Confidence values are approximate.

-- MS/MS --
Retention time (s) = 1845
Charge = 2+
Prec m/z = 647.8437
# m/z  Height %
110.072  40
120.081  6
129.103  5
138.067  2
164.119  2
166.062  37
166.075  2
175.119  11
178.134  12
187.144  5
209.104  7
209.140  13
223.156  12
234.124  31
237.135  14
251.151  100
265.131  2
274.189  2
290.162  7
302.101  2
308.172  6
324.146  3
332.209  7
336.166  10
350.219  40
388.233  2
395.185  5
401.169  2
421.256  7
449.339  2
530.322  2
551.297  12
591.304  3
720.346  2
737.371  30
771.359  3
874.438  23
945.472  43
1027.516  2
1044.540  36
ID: IHVAHWYNVR
How sure: confident
Modifications: none; Theoretical neutral mass: 1293.6731 Da; Precursor error: -0.2 ppm; Matched intensity: 76%; Taxon: Homo sapiens; Precursor neutral mass: 1293.673 Da; Order not fixed by the main ion series: none
Labelled peaks: {"175.119": "y1", "274.189": "y2", "388.233": "y3", "551.297": "y4", "737.371": "y5", "874.438": "y6", "945.472": "y7", "1044.540": "y8", "591.304": "y9 2+", "251.151": "b2", "350.219": "b3", "421.256": "b4", "720.346": "y5-NH3", "1027.516": "y8-NH3", "332.209": "b3-H2O", "223.156": "a2", "209.104": "int AH", "209.140": "int HV-CO", "237.135": "int HV", "308.172": "int HVA", "324.146": "int HW", "395.185": "int AHW", "110.072": "imm. H"}

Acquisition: The sample comes from Homo sapiens. The digestion used trypsin. Precursors were fragmented using HCD.